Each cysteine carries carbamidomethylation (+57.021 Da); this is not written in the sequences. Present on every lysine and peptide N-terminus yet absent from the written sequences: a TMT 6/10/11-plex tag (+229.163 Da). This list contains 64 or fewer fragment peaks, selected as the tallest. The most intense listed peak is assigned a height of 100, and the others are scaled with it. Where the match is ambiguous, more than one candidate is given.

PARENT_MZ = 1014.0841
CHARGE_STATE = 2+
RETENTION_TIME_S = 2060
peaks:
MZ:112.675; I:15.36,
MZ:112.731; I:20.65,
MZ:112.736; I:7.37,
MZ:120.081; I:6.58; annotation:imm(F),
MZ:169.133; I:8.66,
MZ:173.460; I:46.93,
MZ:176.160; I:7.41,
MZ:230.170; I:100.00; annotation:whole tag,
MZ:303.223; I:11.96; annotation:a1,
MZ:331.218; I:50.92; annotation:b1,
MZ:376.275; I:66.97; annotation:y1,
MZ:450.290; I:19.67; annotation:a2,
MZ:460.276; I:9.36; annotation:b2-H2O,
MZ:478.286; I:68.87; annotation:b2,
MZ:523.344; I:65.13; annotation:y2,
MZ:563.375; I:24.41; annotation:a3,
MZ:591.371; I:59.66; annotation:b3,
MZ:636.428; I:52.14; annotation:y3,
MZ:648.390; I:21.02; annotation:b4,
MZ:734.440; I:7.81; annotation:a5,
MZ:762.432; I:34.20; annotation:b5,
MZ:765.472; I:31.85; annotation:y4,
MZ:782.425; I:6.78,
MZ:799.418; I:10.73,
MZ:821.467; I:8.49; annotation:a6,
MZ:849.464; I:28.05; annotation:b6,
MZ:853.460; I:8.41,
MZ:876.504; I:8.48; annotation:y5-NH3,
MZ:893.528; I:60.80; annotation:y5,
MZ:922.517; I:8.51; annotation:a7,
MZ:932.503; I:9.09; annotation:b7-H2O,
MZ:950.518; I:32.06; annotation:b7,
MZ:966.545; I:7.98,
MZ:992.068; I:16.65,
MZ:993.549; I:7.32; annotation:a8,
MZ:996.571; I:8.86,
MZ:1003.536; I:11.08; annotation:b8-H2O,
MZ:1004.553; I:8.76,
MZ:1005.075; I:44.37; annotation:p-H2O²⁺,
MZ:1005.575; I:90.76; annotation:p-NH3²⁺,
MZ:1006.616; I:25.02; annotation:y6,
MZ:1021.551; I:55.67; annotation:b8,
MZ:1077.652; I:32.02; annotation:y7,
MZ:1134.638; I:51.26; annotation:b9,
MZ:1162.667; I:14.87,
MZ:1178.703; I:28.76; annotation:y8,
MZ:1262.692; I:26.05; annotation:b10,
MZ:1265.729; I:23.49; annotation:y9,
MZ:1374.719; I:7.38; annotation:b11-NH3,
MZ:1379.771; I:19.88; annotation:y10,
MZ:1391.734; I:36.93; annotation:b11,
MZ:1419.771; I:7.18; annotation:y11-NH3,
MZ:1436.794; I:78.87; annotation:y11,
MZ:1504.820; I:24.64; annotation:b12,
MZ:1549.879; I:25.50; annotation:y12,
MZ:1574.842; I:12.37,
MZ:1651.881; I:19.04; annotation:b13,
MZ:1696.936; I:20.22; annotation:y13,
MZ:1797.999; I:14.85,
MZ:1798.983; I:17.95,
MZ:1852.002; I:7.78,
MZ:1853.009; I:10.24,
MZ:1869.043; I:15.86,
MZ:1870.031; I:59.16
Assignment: TFIGNSTAIQELFK
Match confidence: 0.99
Modified residues: only the fixed ones; Monoisotopic mass: 2026.1505 Da; Explained intensity: 81%; Bond coverage: 13 of 13; Termini: one end was not made by the enzyme; Order taken from the database: none

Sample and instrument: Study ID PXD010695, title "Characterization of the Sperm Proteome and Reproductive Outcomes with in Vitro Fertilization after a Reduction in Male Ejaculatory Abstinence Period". The specimen is from Homo sapiens. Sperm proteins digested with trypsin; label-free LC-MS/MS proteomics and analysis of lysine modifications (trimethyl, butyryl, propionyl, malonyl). Experimental condition: material: sperm from semen; clinical group: normal. The proteins had been digested by trypsin. For these measurements the instrument was Orbitrap Fusion and fragmentation was done by HCD.